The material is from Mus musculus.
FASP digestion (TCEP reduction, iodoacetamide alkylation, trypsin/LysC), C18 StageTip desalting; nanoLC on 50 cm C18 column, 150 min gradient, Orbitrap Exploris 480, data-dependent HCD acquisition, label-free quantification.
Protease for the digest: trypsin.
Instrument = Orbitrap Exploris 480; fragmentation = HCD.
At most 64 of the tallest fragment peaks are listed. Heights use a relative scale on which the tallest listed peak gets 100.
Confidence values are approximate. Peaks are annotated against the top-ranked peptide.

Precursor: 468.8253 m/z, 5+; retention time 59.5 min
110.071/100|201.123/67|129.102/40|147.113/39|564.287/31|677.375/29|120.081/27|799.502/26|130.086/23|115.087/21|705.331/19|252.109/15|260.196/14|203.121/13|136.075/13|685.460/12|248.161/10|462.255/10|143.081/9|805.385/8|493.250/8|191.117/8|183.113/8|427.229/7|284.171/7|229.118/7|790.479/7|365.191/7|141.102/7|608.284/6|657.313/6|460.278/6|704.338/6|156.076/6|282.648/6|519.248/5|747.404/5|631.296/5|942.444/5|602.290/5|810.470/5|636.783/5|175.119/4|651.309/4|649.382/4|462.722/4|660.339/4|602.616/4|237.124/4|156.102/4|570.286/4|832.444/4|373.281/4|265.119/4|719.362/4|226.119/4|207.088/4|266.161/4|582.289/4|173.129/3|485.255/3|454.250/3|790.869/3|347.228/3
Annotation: 147.11 = y1 +K, 284.17 = y2 +H, 704.34 = y5 +YQE, 805.39 = y6 +T, 942.44 = y7 +H, 608.28 = y15^3+, 657.31 = y16^3+ +F, 229.12 = b2 +DL, 493.25 = b9^2+, 129.10 = y1-18, 130.09 = y1-17, 266.16 = y2-18, 462.72 = y7-18^2+, 201.12 = a2, 115.09 = int(AA-28), 143.08 = int(AA), 237.12 = int(TY-28), 265.12 = int(TY), 110.07 = immonium H, 120.08 = immonium F, 136.08 = immonium Y
Possible sequences:
#1 DLAAFDKSHDQAVHTYQEHK (90%)
Monoisotopic mass: 2339.0931 Da; Mass error: -1.3 ppm; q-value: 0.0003; From protein: Leukotriene A-4 hydrolase (Lta4h, P24527); Residues: 574-593; Species: Mus musculus; Precursor neutral mass: 2339.090 Da
Likely co-fragmented peptide: HNIQALLK, 2+, precursor 468.78. Ions: 252.11 = b2, 260.20 = y2, 365.19 = b3, 373.28 = y3, 564.29 = b5, 677.38 = b6, 685.46 = y6, 799.50 = y7